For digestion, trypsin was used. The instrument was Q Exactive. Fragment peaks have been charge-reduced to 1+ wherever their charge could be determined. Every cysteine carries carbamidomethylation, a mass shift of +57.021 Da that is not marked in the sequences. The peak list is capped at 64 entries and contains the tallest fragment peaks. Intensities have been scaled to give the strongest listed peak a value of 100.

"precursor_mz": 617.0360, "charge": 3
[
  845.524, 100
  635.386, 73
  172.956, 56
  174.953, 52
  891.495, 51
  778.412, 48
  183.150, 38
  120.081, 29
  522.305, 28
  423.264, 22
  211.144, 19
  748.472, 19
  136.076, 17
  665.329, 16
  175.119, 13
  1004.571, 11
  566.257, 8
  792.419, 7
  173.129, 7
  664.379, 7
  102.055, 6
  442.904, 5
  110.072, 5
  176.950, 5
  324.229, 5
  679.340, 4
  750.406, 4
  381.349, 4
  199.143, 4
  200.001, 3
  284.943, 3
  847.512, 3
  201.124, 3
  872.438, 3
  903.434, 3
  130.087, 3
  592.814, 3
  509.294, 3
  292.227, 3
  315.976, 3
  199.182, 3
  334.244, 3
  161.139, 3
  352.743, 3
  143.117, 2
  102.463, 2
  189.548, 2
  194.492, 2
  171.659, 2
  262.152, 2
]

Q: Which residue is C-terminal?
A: R = arginine.

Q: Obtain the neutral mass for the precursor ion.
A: Computed: 1848.086 Da. Method: (m/z − 1.00728) × 3.

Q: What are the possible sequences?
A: VLEHDALLLPILSLFR [99%]

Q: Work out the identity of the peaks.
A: 102.055 (imm(E)) | 110.072 (imm(H)) | 120.081 (imm(F)) | 173.129 (int LS-CO) | 175.119 (y1) | 183.150 (int LP-CO) | 201.124 (int LS) | 211.144 (int LP) | 324.229 (int LLP) | 423.264 (y7 2+) | 522.305 (y4) | 635.386 (y5) | 665.329 (b6) | 748.472 (y6) | 778.412 (b7) | 845.524 (y7) | 891.495 (b8) | 1004.571 (b9)

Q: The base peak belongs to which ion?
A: The peak at m/z 845.524 is the ion y7, which here means the last 7 residues (PILSLFR), charge 1+.